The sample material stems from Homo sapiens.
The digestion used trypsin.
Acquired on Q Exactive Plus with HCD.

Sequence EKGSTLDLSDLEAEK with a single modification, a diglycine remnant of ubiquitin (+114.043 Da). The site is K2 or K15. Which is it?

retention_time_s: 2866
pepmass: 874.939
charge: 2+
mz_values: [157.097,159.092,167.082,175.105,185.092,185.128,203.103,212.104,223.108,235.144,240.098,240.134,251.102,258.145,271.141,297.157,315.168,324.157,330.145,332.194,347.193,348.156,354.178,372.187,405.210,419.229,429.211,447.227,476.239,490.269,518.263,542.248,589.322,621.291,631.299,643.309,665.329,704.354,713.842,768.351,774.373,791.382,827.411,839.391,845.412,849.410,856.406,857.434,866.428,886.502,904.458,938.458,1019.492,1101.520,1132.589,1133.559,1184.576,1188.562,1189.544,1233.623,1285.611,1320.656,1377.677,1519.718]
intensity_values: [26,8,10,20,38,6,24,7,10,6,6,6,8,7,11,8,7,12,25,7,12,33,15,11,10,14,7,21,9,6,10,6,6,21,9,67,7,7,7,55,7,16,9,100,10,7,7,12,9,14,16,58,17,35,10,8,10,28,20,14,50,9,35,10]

The modification lies on K2, hence EK[+114.0429]GSTLDLSDLEAEK. There is a fit between y7 at 791.382, y9 at 1019.492 and y13 at 1377.677 and K2, and none between y7 at 791.382, y9 at 1019.492 and y13 at 1377.677 and K15.

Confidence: probable
Peak identities:
258.145,y2-H2O
347.193,y3
354.178,b2-H2O
372.187,b2
429.211,b3
476.239,y4
589.322,y5
704.354,y6
791.382,y7
845.412,b7
866.428,p-NH3²⁺
904.458,y8
1019.492,y9
1132.589,y10
1233.623,y11
1320.656,y12
1377.677,y13